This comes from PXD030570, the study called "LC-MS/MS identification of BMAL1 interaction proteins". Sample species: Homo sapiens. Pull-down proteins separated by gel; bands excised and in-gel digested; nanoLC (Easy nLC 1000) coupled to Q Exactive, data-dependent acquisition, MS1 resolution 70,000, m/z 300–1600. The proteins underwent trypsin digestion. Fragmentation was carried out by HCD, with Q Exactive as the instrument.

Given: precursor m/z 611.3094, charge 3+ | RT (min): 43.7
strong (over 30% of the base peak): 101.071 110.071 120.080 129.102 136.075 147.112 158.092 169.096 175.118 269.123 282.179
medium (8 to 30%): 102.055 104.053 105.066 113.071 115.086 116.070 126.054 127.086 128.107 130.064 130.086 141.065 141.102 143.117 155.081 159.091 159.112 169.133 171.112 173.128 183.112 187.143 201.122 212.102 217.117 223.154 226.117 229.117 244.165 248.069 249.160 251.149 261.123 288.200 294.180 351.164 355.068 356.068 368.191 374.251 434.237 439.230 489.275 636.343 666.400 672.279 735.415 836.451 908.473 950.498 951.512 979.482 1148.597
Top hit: [+26.0157]-NQVAMNPTNTVFDAKR
Certainty: 90%
Modified residues: an acetaldehyde adduct on the N-terminus
Precursor mass error: +0.9 ppm
Matched intensity: 31%
Bond coverage: 12 of 15
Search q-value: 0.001
Source protein: Heat shock cognate 71 kDa protein (HSPA8, P11142)
Location: 57-72
Taxon: Homo sapiens
Assigned peaks:
101.071: immonium Q
104.053: immonium M
113.071: a1
120.080: immonium F
141.065: b1
158.092: y1-NH3
175.118: y1
269.123: b2
351.164: b3-NH3
368.191: b3
374.251: y3
439.230: b4
489.275: y4
636.343: y5
735.415: y6
836.451: y7
950.498: y8
1148.597: y10